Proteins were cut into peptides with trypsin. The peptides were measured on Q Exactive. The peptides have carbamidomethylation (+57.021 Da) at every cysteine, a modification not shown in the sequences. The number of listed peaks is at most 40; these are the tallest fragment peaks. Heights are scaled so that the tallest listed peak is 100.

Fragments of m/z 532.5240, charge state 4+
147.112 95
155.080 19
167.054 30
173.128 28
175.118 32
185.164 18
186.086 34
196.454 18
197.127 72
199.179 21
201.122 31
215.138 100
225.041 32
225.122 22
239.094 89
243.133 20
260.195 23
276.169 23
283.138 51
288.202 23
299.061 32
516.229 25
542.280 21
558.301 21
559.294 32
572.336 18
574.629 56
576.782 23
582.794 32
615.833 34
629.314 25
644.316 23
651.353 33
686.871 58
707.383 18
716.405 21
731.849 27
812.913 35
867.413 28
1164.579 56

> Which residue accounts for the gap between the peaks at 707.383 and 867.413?
The step is 160.030; cysteine (C) with carbamidomethylation has residue mass 160.031 and matches it.

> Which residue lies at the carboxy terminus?
That is lysine (K).

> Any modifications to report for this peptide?
No modification to report.

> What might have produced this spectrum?
#1 ELYPGQFKPTVCHYFIK | 99%

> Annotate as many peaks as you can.
* 147.112 = y1
* 215.138 = a2
* 225.122 = b2-H2O
* 243.133 = b2
* 260.195 = y2
* 283.138 = internal PGQ
* 542.280 = y13 3+
* 558.301 = internal PGQFK
* 574.629 = y14 3+
* 582.794 = y9 2+
* 707.383 = y5
* 812.913 = y13 2+
* 867.413 = y6
* 1164.579 = y9

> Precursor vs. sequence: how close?
From the calculated m/z, 532.5238, an error of +0.5 ppm follows.